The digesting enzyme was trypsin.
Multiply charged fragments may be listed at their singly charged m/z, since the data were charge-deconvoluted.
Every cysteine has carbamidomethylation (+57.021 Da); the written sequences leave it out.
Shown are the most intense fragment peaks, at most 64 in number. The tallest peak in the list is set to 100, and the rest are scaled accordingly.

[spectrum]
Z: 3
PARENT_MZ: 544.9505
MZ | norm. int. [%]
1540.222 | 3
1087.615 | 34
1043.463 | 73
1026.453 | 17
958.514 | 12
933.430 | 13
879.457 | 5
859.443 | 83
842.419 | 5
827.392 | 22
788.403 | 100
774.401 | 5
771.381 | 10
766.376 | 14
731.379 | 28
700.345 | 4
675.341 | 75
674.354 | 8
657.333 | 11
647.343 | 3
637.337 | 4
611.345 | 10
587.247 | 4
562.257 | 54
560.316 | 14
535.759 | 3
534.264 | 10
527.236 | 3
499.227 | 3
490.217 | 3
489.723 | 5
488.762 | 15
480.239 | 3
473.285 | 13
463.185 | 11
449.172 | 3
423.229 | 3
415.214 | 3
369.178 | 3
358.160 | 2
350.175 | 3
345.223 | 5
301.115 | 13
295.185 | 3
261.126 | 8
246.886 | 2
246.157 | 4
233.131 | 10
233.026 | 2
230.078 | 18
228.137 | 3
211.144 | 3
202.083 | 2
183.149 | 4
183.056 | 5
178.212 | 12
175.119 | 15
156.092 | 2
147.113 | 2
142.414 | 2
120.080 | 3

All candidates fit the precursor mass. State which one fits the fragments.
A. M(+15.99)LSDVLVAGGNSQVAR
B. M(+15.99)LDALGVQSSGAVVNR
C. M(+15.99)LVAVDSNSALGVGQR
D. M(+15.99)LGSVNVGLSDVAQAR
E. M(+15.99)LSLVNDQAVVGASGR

Candidate A. The counts of b and y ions that match are 15 for A, 2 for B, 4 for C, 3 for D and 4 for E.

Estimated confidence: secure
Peak identities: 175.119 [y1], 202.083 [int(NS)], 228.137 [int(QV)], 233.131 [a2], 246.157 [y2], 261.126 [b2], 345.223 [y3], 463.185 [b4], 473.285 [y4], 534.264 [a5], 560.316 [y5], 562.257 [b5], 611.345 [b6-CH4SO], 647.343 [a6], 657.333 [b6-H2O], 674.354 [y6], 675.341 [b6], 731.379 [y7], 771.381 [y8-NH3], 774.401 [b7], 788.403 [y8], 842.419 [y9-NH3], 859.443 [y9], 958.514 [y10]